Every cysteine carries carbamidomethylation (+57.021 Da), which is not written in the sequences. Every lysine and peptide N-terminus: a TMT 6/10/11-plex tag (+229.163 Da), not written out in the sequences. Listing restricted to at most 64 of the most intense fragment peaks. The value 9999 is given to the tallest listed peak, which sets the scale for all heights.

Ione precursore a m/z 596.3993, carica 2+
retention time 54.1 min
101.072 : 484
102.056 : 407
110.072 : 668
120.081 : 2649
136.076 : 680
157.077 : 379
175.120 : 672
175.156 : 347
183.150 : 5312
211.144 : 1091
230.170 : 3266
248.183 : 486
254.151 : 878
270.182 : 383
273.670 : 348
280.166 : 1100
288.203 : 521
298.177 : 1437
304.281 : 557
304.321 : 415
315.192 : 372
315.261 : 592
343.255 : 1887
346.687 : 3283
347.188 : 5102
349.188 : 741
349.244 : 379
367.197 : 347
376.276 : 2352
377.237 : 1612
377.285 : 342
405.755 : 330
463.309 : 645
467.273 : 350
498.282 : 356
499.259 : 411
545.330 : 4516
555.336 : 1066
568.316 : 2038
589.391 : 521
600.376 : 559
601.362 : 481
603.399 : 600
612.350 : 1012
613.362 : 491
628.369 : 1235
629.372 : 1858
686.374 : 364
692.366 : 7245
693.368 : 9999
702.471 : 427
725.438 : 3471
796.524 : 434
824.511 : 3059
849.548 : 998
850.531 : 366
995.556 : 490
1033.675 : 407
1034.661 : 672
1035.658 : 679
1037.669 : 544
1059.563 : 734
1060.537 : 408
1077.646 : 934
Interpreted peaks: 120.081 [immonium F], 230.170 [tag ion], 315.261 [a1], 343.255 [b1], 376.276 [y1], 589.391 [b3], 603.399 [y4], 702.471 [y5], 849.548 [y6]
Assignment: LFVGGIK
Posterior probability: 60%
Measured neutral mass: 1190.784 Da

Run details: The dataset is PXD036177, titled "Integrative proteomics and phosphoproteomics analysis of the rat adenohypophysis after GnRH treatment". Origin (species): Rattus norvegicus. Recorded for this sample: material: adenohypophysis; multiplexed conditions: negative control and GnRH (gonadorelin) treated. The proteins underwent trypsin digestion. Spectra were acquired by HCD fragmentation; the instrument was Q Exactive HF.